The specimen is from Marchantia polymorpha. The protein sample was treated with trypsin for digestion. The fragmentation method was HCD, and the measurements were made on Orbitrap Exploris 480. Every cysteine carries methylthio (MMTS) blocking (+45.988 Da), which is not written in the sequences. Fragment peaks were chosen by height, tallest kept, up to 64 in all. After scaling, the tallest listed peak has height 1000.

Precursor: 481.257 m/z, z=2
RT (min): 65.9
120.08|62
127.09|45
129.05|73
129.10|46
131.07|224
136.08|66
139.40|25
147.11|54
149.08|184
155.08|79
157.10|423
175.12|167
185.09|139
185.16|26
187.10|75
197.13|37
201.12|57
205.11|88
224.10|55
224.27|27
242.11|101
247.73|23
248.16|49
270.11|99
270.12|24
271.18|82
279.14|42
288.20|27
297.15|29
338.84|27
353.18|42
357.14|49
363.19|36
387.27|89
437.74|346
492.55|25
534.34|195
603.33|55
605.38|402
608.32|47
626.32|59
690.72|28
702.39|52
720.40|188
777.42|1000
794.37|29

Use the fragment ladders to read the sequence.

Converting the precursor at m/z 481.257 (2+) to neutral mass gives 960.499 Da.

y ions, from the C-terminus, starting at water plus a proton (19.018):
y1 175.12: +156.10 = R
y2 288.20: +113.08 = L/I
y3 387.27: +99.07 = V
y4 534.34: +147.07 = F
y5 605.38: +71.04 = A
y6 720.40: +115.02 = D
y7 777.42: +57.02 = G
Gap between the last y ion and the whole peptide (MH+): 184.09 = a gap that fits P + S (order open)

b series | from N-terminus | start H+ (1.007):
b2 185.09: +184.08 = a gap that fits P + S (order open)
b3 242.11: +57.02 = G
b4 357.14: +115.03 = D

That gives [184.08 Da]GDAFVLR; these steps do not settle the rest. L = Leu or Ile.

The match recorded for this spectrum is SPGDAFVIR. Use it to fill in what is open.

184.08 = SP (calculated 184.085)
Whole peptide: calculated 960.503 Da, measured 960.499.

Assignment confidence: confident, 99%
Annotated peaks: 175.12 -> y1 | 288.20 -> y2 | 387.27 -> y3 | 534.34 -> y4 | 605.38 -> y5 | 720.40 -> y6 | 777.42 -> y7 | 437.74 -> y8++ | 185.09 -> b2 | 242.11 -> b3 | 357.14 -> b4 | 271.18 -> y2-NH3 | 702.39 -> y6-H2O | 224.10 -> b3-H2O | 157.10 -> a2 | 127.09 -> PG-CO internal | 155.08 -> PG internal | 270.11 -> PGD internal | 120.08 -> immonium F